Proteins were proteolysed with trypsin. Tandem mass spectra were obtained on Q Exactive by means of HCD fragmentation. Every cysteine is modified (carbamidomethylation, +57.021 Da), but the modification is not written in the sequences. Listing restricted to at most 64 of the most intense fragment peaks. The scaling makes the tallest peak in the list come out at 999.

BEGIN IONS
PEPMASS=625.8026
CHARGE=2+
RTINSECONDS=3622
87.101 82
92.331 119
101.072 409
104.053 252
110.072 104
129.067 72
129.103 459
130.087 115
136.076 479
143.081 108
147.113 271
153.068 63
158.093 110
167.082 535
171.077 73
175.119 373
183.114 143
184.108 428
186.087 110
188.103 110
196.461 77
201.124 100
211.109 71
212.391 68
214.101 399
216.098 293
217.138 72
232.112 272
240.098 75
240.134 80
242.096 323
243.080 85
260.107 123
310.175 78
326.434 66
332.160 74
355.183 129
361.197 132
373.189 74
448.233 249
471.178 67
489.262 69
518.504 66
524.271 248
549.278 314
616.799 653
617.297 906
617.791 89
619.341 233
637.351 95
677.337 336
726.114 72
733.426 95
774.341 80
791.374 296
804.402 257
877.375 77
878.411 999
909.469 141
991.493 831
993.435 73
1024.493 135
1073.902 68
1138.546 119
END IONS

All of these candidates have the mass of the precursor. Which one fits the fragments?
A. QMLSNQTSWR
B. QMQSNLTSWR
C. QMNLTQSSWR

A. b and y ions matched: 10 for A, 6 for B and 6 for C.

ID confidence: firm, 99%
Ions assigned: {"y7": 878.411, "parent-NH3²⁺": 617.297, "y8": 991.493, "parent-H2O²⁺": 616.799, "a1": 101.072, "y1": 175.119, "y5": 677.337, "b2-H2O": 242.096, "y4": 549.278, "y6": 791.374, "a2": 232.112, "imm(M)": 104.053, "y3": 448.233, "LS-H2O internal": 183.114, "y2": 361.197, "b3-H2O": 355.183, "b2": 260.107, "y1-NH3": 158.093, "LS internal": 201.124, "b2-NH3": 243.080, "y6-NH3": 774.341, "b3": 373.189}